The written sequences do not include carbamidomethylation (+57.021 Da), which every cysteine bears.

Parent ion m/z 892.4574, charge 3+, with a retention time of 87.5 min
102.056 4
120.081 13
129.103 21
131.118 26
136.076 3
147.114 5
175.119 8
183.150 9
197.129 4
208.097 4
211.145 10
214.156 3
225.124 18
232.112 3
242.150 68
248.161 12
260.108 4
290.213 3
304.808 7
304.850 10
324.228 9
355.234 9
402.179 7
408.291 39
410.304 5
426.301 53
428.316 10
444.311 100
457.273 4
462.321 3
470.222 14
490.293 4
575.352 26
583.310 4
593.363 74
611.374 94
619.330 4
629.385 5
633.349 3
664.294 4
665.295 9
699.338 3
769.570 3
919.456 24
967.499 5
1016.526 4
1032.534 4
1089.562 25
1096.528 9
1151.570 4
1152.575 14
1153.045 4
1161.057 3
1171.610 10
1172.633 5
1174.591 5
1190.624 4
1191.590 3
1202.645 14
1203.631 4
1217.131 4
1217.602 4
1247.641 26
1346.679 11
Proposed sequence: LQIQCVVEDDKVGTDLLEEEITK isolated at M+1 - 0.80; or LQIQ[+0.9840]CVVEDDKVGTDLLEEEITK - 0.05
Either deamidation, or the instrument picked a heavier isotope.
From protein: Elongation factor 1-delta (EEF1D, P29692) | Protein positions: 243-265 | Organism: Homo sapiens | Neutral mass: 2674.350 Da (M+1 peak)
Ion assignments, taking the likeliest candidate:
102.056 → imm. E
129.103 → y1-H2O
147.114 → y1
214.156 → a2
225.124 → b2-NH3
242.150 → b2
248.161 → y2
355.234 → b3
402.179 → internal IQC
490.293 → y4
619.330 → y5
1016.526 → y18++
1089.562 → y9
1096.528 → y19++
1151.570 → y20-H2O++
1190.624 → y10
1217.131 → y21++
1247.641 → y11
1346.679 → y12

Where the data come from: Derived from Homo sapiens. Recorded for this sample: material: liver tissue; method: LC-MS/MS, Q Exactive HF. Protease used: trypsin. The peptide ions were fragmented by HCD.